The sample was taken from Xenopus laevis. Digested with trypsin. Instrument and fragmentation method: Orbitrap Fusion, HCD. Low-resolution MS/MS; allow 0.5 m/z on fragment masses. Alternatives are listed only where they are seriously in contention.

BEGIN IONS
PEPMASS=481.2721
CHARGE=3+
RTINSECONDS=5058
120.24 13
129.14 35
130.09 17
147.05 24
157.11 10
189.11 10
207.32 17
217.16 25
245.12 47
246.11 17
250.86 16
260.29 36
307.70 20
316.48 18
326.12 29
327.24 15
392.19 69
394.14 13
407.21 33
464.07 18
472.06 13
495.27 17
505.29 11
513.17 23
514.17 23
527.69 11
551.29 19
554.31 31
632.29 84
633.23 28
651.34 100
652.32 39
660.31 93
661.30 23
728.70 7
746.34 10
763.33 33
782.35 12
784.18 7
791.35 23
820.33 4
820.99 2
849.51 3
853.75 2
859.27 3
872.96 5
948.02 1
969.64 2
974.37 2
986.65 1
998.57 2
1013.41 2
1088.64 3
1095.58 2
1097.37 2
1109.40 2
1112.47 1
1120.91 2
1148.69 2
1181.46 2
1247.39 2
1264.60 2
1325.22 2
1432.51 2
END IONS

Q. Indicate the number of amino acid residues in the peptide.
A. The peptide is 12 residues long.

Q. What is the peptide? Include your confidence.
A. GVRLSFMPFFLK
Conf.: confident

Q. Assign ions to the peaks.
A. {"129.14": "a2 or y1-H2O", "147.05": "y1", "157.11": "b2 or b3^2", "260.29": "y2", "326.12": "y5^2", "392.19": "y6^2", "407.21": "y3", "495.27": "b5-H2O", "513.17": "b5", "554.31": "y4", "651.34": "y5", "652.32": "y5 M+1", "660.31": "b6", "661.30": "b6 M+1", "782.35": "y6", "791.35": "b7"}

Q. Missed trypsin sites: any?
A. The peptide has 1, after R3.